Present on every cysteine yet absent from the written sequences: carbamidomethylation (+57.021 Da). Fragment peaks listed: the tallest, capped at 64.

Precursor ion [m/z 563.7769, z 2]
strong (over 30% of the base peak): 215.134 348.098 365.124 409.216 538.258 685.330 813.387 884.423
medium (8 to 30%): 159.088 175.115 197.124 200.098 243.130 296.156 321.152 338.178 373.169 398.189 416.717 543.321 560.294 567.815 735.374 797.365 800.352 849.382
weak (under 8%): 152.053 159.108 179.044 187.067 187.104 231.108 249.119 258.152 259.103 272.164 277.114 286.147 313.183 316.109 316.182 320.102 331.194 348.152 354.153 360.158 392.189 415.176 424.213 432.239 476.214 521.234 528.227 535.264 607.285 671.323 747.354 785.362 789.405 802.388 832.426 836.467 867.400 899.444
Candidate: ELAQFEAYR
Estimated confidence: confident, 99%
Modified residues: none
Calculated mass: 1125.5455 Da
Mass error: -5.5 ppm
Share of listed intensity explained: 55%
Bonds covered: 7 of 8
Protein match: Internal virion protein (gp36, A9J7C3)
Location: 748-756
Organism: Pseudomonas phage
Fragment ions:
175.115 → y1
215.134 → a2
243.130 → b2
249.119 → int FE-CO
277.114 → int FE
296.156 → b3-H2O
313.183 → int LAQ
321.152 → y2-NH3
338.178 → y2
348.152 → int FEA
392.189 → y3-NH3
398.189 → y6-H2O++
409.216 → y3
424.213 → b4-H2O
476.214 → int AQFE
521.234 → y4-NH3
538.258 → y4
685.330 → y5
813.387 → y6
867.400 → y7-NH3
884.423 → y7

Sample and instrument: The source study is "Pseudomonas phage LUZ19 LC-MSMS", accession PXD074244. Taxonomy: Pseudomonas phage LUZ19. Protein cleavage by trypsin. MS used: impact II.